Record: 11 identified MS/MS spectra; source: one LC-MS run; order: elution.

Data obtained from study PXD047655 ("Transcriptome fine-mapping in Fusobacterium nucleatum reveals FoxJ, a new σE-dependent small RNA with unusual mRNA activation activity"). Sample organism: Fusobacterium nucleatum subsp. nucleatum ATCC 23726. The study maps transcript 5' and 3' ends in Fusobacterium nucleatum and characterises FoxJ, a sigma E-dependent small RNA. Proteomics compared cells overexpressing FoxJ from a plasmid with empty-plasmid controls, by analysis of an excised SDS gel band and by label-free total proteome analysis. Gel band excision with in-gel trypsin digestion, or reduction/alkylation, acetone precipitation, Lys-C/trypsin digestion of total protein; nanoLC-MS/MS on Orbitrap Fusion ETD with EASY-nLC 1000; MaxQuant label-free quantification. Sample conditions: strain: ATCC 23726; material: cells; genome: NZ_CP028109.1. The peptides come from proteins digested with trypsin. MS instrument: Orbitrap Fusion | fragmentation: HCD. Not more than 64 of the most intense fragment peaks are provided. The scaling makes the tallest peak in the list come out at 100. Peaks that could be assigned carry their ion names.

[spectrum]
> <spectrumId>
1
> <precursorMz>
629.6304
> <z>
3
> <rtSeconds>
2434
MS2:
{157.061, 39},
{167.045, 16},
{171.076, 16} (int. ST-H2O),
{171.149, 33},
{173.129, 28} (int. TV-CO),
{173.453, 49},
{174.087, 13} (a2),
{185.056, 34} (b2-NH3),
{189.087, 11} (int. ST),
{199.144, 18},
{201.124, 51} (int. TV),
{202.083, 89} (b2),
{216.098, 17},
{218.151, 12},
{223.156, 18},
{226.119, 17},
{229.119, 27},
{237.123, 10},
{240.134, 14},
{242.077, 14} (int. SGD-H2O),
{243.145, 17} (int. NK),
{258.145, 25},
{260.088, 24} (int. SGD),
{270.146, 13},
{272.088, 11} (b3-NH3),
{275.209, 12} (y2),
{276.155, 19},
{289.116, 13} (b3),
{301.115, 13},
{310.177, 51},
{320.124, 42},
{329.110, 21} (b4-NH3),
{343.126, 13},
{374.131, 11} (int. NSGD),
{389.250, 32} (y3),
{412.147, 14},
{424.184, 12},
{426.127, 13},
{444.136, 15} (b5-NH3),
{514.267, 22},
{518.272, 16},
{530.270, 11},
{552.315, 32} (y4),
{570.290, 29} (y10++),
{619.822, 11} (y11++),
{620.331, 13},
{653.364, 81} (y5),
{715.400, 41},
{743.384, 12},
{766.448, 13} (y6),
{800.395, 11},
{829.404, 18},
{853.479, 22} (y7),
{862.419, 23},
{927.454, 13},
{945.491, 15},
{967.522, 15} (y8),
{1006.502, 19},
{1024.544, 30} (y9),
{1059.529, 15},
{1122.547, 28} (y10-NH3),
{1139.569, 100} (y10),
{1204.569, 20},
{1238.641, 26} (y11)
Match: SNSGDSTVN(+0.98)GNSITYNKK
Estimated confidence: 90%
Alternatives: none

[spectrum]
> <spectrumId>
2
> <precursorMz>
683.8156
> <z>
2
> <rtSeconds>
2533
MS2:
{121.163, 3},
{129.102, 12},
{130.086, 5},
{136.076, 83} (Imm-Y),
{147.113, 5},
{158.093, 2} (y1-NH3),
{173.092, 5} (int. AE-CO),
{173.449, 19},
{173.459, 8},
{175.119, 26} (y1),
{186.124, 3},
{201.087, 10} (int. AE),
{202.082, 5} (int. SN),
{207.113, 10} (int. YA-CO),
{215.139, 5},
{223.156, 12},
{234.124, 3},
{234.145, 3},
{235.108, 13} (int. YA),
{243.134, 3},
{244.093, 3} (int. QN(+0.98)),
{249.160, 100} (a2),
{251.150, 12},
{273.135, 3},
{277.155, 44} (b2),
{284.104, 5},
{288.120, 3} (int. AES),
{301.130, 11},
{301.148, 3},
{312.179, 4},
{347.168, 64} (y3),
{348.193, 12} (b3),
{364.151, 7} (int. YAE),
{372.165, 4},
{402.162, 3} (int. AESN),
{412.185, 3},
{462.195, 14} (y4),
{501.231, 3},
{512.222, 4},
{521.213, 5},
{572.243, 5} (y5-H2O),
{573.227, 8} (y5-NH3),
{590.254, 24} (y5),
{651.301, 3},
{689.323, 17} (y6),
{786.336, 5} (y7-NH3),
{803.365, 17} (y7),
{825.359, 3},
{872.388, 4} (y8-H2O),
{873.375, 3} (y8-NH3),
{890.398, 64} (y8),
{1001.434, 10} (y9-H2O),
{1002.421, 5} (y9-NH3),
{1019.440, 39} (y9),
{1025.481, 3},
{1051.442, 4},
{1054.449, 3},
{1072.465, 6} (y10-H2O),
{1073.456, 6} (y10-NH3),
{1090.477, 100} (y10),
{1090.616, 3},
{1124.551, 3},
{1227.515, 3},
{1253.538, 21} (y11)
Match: IYAESNVQN(+0.98)GDR
Estimated confidence: 99%
Alternatives: none

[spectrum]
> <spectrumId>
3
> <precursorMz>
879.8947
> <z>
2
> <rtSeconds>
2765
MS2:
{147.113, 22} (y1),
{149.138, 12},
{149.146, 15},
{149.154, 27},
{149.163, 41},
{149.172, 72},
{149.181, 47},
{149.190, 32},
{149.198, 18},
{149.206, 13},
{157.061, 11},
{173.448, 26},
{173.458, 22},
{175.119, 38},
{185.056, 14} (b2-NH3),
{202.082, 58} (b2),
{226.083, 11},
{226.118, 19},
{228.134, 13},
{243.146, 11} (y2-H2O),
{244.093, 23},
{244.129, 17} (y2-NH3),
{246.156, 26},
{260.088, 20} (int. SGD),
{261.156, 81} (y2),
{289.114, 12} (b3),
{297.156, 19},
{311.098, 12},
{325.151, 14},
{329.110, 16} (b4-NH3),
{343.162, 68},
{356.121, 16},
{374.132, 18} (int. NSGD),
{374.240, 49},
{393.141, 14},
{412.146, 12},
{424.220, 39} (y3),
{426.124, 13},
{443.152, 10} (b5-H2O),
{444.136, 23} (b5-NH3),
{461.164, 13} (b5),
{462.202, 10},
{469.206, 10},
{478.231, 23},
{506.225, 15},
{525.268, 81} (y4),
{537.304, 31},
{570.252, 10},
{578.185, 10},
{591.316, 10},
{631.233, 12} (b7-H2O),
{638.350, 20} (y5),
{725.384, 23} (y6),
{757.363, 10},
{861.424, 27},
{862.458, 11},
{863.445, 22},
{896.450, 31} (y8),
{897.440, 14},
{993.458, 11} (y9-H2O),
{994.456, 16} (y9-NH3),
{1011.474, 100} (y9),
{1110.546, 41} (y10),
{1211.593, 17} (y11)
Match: SNSGDSTVN(+0.98)GNSITYNK
Estimated confidence: 85%
Alternatives: SNSGDSTVNGN(+0.98)SITYNK [10%]

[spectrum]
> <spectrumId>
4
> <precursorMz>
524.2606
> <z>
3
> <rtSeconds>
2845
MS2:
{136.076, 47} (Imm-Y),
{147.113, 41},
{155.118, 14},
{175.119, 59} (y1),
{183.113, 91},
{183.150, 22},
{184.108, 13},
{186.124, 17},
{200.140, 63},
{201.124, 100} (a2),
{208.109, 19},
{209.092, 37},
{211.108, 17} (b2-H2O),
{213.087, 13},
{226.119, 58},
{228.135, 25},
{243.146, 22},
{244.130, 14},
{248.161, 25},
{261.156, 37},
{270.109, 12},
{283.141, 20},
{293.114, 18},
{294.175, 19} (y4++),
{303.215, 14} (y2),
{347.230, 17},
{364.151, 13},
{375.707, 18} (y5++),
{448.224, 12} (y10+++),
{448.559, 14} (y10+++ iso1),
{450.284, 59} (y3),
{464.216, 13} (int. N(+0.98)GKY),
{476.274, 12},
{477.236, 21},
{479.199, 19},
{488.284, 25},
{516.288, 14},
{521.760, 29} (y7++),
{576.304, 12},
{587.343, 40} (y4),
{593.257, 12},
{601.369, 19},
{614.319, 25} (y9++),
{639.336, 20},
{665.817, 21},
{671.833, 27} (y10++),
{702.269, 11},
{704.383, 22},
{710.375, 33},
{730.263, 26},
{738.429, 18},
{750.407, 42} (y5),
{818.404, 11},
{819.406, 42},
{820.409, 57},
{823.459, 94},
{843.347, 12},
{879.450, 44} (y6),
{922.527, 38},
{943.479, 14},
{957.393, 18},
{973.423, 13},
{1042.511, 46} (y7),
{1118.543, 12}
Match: EVN(+0.98)GKYEYHFKR
Estimated confidence: 90%
Alternatives: none

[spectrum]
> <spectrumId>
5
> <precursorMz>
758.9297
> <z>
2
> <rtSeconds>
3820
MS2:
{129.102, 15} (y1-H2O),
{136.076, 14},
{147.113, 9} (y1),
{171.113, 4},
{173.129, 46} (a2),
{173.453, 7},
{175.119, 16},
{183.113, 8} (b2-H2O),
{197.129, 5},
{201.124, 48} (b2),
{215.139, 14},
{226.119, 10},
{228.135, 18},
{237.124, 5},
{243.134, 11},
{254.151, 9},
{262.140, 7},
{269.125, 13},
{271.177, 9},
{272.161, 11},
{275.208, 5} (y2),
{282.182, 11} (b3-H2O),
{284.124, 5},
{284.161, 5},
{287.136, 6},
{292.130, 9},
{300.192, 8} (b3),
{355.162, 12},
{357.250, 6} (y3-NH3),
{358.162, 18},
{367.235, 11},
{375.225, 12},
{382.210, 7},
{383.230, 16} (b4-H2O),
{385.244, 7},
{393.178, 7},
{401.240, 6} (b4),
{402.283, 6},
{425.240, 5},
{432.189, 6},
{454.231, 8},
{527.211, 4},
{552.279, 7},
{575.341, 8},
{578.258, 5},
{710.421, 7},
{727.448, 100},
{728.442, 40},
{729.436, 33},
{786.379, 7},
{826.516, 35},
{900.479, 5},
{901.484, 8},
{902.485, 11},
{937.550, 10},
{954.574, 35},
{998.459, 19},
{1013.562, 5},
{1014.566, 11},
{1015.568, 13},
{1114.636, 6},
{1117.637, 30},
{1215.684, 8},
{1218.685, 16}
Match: TVVTVLGDPEEVKK picked at isotope +3
Estimated confidence: 85%
Alternatives: something else [15%]

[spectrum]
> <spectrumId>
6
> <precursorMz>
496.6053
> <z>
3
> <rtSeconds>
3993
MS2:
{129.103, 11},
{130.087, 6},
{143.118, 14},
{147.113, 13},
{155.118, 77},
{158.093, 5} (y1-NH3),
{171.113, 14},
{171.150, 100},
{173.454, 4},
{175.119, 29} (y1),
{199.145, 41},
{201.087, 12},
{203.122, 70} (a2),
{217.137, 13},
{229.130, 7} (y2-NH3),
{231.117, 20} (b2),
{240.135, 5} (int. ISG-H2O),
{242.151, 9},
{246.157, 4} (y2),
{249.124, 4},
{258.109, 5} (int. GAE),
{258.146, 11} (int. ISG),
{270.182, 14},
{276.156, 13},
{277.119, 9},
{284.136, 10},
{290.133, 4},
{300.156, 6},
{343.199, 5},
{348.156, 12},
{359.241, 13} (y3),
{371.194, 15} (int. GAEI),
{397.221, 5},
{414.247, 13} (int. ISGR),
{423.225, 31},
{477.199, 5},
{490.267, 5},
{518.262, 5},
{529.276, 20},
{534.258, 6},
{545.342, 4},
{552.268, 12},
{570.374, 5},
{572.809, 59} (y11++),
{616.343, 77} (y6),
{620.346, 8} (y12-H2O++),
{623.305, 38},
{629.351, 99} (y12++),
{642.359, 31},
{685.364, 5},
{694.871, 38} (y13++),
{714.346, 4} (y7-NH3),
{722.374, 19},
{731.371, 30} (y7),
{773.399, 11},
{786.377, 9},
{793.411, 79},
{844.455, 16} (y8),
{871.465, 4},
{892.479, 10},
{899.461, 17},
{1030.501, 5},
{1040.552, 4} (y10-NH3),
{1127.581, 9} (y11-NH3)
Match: VMISGRLN(+0.98)GAEIAR
Estimated confidence: 99%
Alternatives: none

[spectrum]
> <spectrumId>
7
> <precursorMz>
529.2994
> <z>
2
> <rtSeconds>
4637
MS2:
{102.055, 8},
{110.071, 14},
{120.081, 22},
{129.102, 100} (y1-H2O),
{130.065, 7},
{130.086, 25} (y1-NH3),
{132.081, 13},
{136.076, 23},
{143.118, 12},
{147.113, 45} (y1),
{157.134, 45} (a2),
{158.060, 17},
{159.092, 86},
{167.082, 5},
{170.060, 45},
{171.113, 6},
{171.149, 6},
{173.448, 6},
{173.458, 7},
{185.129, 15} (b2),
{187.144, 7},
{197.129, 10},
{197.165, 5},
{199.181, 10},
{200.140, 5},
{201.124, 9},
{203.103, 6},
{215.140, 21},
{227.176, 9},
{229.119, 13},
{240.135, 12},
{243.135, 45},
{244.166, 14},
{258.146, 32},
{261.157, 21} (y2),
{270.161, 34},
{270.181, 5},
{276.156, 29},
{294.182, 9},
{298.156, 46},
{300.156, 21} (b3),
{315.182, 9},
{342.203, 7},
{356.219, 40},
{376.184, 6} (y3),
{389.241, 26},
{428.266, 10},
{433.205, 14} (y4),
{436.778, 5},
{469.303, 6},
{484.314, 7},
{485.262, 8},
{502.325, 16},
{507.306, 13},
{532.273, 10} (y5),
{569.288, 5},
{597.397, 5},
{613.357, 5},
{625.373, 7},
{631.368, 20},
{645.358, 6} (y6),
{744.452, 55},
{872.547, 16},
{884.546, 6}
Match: ALDLLVGN(+0.98)NK
Estimated confidence: 90%
Alternatives: ALDLLVGNN(+0.98)K [10%]

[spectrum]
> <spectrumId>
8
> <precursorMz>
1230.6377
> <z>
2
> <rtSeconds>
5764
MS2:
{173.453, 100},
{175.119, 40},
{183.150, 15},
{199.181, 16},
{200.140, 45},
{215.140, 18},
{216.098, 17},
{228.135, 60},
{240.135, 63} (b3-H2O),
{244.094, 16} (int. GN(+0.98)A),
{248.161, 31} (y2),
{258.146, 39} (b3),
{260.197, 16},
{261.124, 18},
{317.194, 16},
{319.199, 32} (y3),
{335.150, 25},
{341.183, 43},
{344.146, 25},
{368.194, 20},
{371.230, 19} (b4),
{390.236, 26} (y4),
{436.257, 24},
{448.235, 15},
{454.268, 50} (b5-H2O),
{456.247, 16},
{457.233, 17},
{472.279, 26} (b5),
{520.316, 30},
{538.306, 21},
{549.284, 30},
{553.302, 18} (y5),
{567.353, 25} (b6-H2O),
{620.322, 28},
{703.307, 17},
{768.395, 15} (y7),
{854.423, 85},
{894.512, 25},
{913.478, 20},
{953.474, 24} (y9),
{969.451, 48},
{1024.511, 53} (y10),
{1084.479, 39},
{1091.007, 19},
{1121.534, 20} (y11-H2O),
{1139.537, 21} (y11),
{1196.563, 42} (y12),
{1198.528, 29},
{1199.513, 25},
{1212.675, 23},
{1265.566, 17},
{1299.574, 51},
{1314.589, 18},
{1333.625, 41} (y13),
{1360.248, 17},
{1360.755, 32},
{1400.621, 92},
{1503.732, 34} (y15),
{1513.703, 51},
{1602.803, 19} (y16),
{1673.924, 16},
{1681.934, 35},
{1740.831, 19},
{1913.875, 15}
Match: GSIITLSSVVGLHGN(+0.98)AGQTNYAATK
Estimated confidence: 99%
Alternatives: none

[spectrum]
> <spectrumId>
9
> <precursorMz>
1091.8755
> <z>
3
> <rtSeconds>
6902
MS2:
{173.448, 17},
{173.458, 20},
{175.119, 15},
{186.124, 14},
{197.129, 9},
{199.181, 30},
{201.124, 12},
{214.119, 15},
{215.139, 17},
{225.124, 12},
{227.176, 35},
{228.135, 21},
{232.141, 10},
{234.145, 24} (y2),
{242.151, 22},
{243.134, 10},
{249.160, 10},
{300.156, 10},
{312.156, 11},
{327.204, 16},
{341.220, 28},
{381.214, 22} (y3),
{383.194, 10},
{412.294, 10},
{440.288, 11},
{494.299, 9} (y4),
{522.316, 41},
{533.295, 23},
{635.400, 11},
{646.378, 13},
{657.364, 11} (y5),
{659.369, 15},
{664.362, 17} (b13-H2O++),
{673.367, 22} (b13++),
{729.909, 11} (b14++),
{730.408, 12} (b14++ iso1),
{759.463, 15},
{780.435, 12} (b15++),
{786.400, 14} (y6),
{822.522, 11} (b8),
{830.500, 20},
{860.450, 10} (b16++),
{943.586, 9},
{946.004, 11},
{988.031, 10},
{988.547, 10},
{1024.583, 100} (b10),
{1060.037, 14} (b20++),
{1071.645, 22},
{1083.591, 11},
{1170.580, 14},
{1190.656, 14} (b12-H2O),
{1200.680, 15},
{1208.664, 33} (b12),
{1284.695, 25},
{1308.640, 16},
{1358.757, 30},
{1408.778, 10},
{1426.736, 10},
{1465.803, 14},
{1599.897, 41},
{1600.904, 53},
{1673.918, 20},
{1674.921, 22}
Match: RALPAISISDPSHITC(+57.02)VANDYGFEYIFSK picked at isotope +2
Estimated confidence: 85%
Alternatives: something else [15%]

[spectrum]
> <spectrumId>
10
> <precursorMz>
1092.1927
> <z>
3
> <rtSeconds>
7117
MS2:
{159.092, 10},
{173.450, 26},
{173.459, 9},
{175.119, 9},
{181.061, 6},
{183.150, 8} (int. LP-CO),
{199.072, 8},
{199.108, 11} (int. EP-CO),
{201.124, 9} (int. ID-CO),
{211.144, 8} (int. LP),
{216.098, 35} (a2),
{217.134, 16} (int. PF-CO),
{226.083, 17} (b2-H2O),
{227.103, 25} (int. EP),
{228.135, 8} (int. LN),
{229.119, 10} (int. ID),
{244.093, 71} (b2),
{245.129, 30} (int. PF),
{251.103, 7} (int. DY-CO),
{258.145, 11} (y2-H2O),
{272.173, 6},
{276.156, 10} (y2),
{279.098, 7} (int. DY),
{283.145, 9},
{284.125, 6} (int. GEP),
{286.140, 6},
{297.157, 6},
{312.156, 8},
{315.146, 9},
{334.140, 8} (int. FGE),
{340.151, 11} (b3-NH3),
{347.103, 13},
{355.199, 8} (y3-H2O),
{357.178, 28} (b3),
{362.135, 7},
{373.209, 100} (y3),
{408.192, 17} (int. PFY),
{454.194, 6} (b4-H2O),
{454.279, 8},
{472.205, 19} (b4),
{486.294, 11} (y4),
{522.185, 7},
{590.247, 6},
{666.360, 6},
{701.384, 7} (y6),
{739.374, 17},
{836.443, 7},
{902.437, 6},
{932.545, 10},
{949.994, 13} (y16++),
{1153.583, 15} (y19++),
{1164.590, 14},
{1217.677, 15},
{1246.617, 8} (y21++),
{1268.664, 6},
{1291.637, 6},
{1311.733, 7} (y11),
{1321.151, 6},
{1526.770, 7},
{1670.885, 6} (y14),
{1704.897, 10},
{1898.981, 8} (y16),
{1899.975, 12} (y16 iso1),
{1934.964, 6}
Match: NEIDYFGEPFYPMPFDRLNQVNTLPEK picked at isotope +1
Estimated confidence: 90%
Alternatives: none

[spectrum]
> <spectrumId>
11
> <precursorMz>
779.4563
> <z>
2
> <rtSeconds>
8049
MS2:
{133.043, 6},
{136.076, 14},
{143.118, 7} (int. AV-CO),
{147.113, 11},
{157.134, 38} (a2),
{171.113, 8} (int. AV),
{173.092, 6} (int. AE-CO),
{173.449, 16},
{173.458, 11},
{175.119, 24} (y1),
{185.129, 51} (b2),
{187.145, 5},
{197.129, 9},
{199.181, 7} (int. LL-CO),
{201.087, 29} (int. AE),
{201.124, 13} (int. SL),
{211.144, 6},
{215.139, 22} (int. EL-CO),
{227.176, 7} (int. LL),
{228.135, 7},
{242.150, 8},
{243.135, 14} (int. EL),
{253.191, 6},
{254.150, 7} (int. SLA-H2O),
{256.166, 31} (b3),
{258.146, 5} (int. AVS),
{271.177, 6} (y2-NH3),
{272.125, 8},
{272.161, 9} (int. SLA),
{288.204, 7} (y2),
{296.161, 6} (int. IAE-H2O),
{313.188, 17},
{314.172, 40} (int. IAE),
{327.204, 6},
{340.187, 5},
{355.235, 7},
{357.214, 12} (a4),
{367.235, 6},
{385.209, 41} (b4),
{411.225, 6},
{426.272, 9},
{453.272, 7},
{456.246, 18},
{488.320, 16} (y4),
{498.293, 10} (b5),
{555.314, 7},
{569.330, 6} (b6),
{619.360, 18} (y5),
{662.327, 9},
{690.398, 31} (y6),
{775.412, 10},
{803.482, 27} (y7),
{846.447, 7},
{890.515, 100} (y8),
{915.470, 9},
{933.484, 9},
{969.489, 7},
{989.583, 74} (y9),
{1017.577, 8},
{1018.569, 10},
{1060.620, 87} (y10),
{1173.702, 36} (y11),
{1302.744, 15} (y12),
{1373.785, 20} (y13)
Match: AIAELAVSLAMSLLR
Estimated confidence: 99%
Alternatives: none